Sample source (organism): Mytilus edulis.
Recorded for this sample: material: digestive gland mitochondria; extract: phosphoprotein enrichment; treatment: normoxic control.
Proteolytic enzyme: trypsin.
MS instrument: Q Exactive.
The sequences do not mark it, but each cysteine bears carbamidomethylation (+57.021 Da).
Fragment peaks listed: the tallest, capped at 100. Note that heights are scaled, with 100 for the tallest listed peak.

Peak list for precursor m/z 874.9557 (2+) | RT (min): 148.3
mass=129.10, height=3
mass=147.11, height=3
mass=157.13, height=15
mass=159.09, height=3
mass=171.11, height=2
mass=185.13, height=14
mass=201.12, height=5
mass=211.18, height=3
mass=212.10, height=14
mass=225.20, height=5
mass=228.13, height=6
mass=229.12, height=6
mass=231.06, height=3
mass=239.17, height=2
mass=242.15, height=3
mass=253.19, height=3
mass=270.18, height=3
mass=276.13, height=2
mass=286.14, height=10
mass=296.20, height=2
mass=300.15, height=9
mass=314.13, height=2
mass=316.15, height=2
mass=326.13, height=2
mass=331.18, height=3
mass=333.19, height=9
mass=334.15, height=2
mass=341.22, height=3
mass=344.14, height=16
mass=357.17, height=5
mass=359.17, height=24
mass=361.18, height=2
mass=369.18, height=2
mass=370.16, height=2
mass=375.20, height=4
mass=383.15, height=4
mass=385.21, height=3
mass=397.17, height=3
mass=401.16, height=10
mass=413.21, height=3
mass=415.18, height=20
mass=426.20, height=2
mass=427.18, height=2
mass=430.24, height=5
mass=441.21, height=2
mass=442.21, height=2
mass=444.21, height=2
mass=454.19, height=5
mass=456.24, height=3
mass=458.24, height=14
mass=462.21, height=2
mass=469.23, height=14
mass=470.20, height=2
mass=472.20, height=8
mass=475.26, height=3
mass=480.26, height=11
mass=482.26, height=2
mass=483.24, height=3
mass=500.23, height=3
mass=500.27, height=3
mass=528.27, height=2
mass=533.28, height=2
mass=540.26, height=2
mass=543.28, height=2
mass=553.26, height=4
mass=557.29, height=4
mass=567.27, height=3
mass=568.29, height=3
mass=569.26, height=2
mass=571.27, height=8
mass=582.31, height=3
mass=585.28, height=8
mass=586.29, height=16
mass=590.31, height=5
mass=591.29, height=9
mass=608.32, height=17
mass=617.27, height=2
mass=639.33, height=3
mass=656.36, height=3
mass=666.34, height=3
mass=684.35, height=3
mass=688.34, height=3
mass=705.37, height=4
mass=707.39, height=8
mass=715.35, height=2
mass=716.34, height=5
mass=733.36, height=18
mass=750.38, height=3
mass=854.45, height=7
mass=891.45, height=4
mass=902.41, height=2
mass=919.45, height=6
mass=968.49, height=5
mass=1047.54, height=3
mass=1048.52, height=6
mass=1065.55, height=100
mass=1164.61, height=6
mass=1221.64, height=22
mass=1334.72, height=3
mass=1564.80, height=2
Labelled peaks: y1 +K = 147.11, y2 +W = 333.19, y3 +F = 480.26, y4 +Q = 608.32, y5 +V = 707.39, y6 +F = 854.45, y7 +N = 968.49, y8 +P = 1065.55, y8++ = 533.28, y9 +V = 1164.61, y10 +G = 1221.64, y11 +L = 1334.72, b2 +AL = 185.13, b3 +D = 300.15, b4 +D = 415.18, b5 +L = 528.27, b6 +G = 585.28, b7 +V = 684.35, y1-H2O = 129.10, y4-H2O = 590.31, y4-NH3 = 591.29, y8-NH3 = 1048.52, b4-H2O = 397.17, b6-H2O = 567.27, b7-H2O = 666.34, a2 = 157.13, a5 = 500.27, a6 = 557.29, a7 = 656.36, internal LG = 171.11, internal LD-CO = 201.12, internal PN = 212.10, internal VQ = 228.13, internal LD = 229.12, internal DD = 231.06, internal LGV = 270.18, internal QF = 276.13, internal DLG = 286.14, internal FW = 334.15, internal LDD = 344.14, internal PNF = 359.17, internal NFV = 361.18, internal FVQ = 375.20, internal DLGV = 385.21, internal DDLG = 401.16, internal VPNF = 458.24, internal QFW = 462.21, internal PNFVQ = 586.29, internal PNFVQF = 733.36, imm W = 159.09
Likeliest peptide: ALDDLGVPNFVQFWK (firm, 99%)
Calculated mass: 1747.8934 Da
Error: +2.0 ppm
Share of listed intensity explained: 74%
Cleavages seen: 13 of 14
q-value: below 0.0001
From protein: Fe-S oxidoreductase (MEDL_30065, A0A8S3SE58)
Protein positions: 33-47
Taxon: Mytilus edulis
Order not shown by the fragments: A1-L2